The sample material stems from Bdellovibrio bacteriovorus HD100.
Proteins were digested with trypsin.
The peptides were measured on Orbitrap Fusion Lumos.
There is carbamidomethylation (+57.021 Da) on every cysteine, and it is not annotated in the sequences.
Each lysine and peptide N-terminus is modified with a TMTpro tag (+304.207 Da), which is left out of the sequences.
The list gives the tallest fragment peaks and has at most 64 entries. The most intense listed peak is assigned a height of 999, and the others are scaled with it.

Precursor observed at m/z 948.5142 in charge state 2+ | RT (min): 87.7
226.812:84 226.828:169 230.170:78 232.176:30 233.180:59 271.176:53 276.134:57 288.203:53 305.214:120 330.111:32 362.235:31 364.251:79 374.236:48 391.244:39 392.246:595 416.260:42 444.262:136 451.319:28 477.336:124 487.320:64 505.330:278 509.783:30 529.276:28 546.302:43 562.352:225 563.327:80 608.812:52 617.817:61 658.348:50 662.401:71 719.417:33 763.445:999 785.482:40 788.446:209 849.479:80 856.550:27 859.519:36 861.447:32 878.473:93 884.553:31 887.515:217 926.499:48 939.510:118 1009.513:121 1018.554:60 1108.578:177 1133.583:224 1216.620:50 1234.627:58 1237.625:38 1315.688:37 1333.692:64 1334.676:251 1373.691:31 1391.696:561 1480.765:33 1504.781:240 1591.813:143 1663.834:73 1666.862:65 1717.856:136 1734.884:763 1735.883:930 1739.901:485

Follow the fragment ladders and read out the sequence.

The 2+ precursor ion, m/z 948.5142, has neutral mass 1895.014 Da.

y-ion series, C-terminus onward, starting at 19.018 (water plus a proton):
y2 288.203: +269.185 = a gap, perhaps L/I + R
y3 416.260: +128.057 = Q
y4 563.327: +147.067 = F
y5 662.401: +99.074 = V
y6 763.445: +101.044 = T
y7 878.473: +115.028 = D
y8 1009.513: +131.040 = M
y9 1108.578: +99.065 = V
y10 1237.625: +129.047 = E
y11 1334.676: +97.051 = P
y12 1391.696: +57.020 = G
y13 1504.781: +113.085 = L/I
Beyond the last y ion, up to the whole peptide (MH+): 391.24 = S with the terminal +304.21

The b-ion series, read from the N-terminus, with a start of 1.007 (one proton):
b1 392.246: +391.239 = S with the terminal +304.21
b2 505.330: +113.084 = L/I
b3 562.352: +57.022 = G
b5 788.446: +226.094 = a gap, perhaps E + P
b6 887.515: +99.069 = V
b7 1018.554: +131.039 = M
b8 1133.583: +115.029 = D
b9 1234.627: +101.044 = T
b10 1333.692: +99.065 = V
b11 1480.765: +147.073 = F
MH+ - H2O - last b ion: 397.25 = residues left unassigned

The steps fix SLGPEVMDTVFQ<gap 269.185>, where a mass stands for residues that they leave open. L is written for L/I.

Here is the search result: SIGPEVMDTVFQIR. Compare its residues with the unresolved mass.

269.185 = IR (calculated 269.185)
Peptide mass: 1895.015 Da (calculated).

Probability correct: 99%
Peak labels: 271.176 [y2-NH3] | 276.134 [int(FQ)] | 288.203 [y2] | 305.214 [tag ion] | 364.251 [a1] | 392.246 [b1] | 416.260 [y3] | 477.336 [a2] | 487.320 [b2-H2O] | 505.330 [b2] | 546.302 [y4-NH3] | 562.352 [b3] | 563.327 [y4] | 662.401 [y5] | 763.445 [y6] | 788.446 [b5] | 859.519 [a6] | 861.447 [y7-NH3] | 878.473 [y7] | 887.515 [b6] | 939.510 [precursor-H2O^2] | 1009.513 [y8] | 1018.554 [b7] | 1108.578 [y9] | 1133.583 [b8] | 1216.620 [b9-H2O] | 1234.627 [b9] | 1237.625 [y10] | 1315.688 [b10-H2O] | 1333.692 [b10] | 1334.676 [y11] | 1373.691 [y12-H2O] | 1391.696 [y12] | 1480.765 [b11] | 1504.781 [y13]